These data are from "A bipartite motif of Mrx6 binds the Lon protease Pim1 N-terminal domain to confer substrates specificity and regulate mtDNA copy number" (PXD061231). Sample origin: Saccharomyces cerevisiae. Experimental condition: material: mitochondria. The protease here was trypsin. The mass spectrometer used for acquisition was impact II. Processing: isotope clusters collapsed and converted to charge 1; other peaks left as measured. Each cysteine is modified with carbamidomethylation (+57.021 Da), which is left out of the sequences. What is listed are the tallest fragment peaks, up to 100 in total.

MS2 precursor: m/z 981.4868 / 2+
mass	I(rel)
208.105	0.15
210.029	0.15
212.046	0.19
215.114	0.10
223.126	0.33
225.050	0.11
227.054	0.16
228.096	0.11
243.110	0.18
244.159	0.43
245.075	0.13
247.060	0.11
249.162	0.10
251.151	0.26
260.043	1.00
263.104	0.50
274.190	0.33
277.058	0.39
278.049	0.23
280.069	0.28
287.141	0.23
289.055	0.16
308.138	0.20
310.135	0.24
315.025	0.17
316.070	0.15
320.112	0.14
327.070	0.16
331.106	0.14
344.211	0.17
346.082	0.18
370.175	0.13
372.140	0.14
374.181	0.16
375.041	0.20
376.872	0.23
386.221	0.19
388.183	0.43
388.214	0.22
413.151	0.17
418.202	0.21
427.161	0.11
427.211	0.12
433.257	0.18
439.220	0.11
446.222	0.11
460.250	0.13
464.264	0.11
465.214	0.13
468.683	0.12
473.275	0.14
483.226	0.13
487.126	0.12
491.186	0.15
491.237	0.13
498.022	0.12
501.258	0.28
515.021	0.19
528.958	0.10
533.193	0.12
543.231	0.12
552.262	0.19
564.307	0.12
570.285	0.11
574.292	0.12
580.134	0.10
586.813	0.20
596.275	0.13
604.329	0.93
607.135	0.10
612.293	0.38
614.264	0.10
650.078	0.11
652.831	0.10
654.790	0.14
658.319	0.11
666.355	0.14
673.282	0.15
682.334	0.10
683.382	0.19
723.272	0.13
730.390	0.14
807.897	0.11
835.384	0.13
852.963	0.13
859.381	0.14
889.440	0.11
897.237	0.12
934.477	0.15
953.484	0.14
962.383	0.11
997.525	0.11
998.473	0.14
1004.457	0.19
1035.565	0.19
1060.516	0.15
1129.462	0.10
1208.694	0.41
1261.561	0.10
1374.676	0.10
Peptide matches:
1. TGQTLSISNATWQSTPNR	90%
Modified residues: none
Monoisotopic mass: 1960.9603 Da
Mass error: -0.6 ppm
Explained intensity: 11%
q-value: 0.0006
From protein: Asparagine--tRNA ligase, mitochondrial (SLM5, P25345)
Observed mass: 1960.959 Da
Residues the ladder does not order: T1-Q3, I7-N9, A10-Q13, S14-T15, P16-R18
What each peak is: [(287.141, "b3"), (370.175, "b4-18"), (386.221, "y3"), (388.183, "b4"), (473.275, "a5"), (501.258, "b5"), (570.285, "b6-18"), (574.292, "y5"), (683.382, "b7-18"), (1060.516, "y9"), (1374.676, "y12")]